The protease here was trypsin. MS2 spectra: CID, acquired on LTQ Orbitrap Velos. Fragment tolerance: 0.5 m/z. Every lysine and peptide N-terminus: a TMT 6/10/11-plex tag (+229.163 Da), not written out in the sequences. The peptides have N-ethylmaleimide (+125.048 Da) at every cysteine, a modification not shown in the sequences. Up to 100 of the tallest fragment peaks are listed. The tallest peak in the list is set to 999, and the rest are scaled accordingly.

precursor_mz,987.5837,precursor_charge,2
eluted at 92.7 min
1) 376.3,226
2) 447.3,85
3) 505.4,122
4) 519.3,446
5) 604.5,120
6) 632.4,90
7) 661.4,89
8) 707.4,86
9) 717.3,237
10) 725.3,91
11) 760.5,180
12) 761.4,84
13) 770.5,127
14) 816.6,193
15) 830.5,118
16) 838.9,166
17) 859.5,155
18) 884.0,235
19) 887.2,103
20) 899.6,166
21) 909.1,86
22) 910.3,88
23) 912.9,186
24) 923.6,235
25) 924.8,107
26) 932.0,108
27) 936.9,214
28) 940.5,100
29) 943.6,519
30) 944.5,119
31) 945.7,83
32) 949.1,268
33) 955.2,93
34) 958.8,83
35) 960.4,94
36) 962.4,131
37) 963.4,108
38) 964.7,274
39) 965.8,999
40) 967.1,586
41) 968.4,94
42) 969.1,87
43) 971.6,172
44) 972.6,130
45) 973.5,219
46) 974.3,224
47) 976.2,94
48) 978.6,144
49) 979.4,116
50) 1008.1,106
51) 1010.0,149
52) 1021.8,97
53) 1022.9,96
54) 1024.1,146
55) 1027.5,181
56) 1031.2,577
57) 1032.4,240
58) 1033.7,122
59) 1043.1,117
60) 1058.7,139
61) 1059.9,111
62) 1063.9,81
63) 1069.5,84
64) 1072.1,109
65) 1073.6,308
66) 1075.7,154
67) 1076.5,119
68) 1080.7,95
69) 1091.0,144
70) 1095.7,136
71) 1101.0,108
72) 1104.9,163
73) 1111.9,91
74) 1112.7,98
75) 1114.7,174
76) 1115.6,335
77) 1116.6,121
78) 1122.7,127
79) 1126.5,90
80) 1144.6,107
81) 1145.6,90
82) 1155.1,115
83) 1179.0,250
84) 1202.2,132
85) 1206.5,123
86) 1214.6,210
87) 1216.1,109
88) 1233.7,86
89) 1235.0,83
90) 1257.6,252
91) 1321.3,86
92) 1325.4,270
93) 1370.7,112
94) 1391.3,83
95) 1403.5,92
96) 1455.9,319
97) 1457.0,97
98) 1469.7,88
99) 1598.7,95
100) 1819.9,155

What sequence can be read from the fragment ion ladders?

The precursor at m/z 987.5837 with charge 2+ has a neutral mass of 1973.153 Da.

In the y series, reading runs from the C-terminus and begins at water plus a proton (19.018):
y1 376.3: +357.3 = K(+229.16)
y2 505.4: +129.1 = E
y3 604.5: +99.1 = V
y4 717.3: +112.8 = L/I
y5 830.5: +113.2 = L/I
y6 943.6: +113.1 = L/I
y7 1058.7: +115.1 = D
y8 1115.6: +56.9 = G
y9 1214.6: +99.0 = V
y11 1455.9: +241.3 = maybe L/I + Q; order not shown
Remainder from the last y ion to MH+: 518.3 = a gap, left open

b-ion ladder, read starting at the N-terminus, from a single proton (1.007):
b? 519.3: +518.3 = a gap, left open
b? 632.4: +113.1 = L/I
b? 760.5: +128.1 = Q
b? 859.5: +99.0 = V
b? 1031.2: +171.7 = maybe A + T, or D + G; order not shown
b? 1144.6: +113.4 = L/I
b? 1257.6: +113.0 = L/I
b? 1370.7: +113.1 = L/I
b? 1469.7: +99.0 = V
b? 1598.7: +129.0 = E
MH+ minus water minus the last b ion: 357.4 = K(+229.16)

Sequence with mass gaps: (518.3 Da)LQVGDLLLVEK. I and L are not distinguished.

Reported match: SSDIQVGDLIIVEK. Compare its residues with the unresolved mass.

518.3 = [+229.1629]-SSD (calculated 518.254)
Calculated mass 1973.145 Da; observed 1973.153 Da.

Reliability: confident
Assignments: 376.3 (y1), 505.4 (y2), 519.3 (b3), 604.5 (y3), 632.4 (b4), 717.3 (y4), 760.5 (b5), 761.4 (b5 isotope), 830.5 (y5), 859.5 (b6), 943.6 (y6), 944.5 (y6 isotope), 978.6 (precursor-18^2+), 1031.2 (b8), 1032.4 (b8 isotope), 1058.7 (y7), 1115.6 (y8), 1116.6 (y8 isotope), 1126.5 (b9-18), 1144.6 (b9), 1145.6 (b9 isotope), 1214.6 (y9), 1257.6 (b10), 1370.7 (b11), 1455.9 (y11), 1457.0 (y11 isotope), 1469.7 (b12), 1598.7 (b13)